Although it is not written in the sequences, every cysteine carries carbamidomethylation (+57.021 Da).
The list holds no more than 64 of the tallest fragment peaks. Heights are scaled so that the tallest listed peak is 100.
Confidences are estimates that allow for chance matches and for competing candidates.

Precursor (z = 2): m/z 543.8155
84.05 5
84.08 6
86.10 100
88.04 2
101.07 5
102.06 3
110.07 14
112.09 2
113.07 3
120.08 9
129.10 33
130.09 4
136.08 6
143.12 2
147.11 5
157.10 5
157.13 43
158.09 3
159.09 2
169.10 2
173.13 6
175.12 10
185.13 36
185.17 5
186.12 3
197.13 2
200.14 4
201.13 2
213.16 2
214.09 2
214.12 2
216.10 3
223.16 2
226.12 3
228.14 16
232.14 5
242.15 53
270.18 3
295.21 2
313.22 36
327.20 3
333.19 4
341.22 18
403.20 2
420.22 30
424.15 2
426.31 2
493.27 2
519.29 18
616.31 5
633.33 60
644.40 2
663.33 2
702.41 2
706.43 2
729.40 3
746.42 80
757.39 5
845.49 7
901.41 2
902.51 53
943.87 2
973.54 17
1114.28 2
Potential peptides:
- LAGVINVSTGR (99%)
PTMs: none
Precursor error: -2.6 ppm
Intensity explained: 85%
Organism: Gibberella zeae
Matched peaks: 86.10 imm L/I, 112.09 imm R-17, 129.10 int(GV-28), 157.10 int(GV), 157.13 a2, 158.09 y1-17, 175.12 y1, 185.13 b2, 185.17 int(VI-28), 186.12 int(NV-28), 200.14 int(IN-28), 213.16 int(VI), 214.12 int(NV), 228.14 int(IN), 232.14 y2, 242.15 b3, 270.18 int(GVI), 313.22 a4, 327.20 int(VIN), 333.19 y3, 341.22 b4, 403.20 y4-17, 420.22 y4, 519.29 y5, 616.31 y6-17, 633.33 y6, 729.40 y7-17, 746.42 y7, 845.49 y8, 902.51 y9, 973.54 y10

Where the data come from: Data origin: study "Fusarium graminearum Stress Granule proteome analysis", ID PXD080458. The biological source of the sample is Fusarium graminearum. Sample details: extract: stress granule-enriched fraction. Cleavage enzyme: trypsin. For these measurements the instrument was Q Exactive.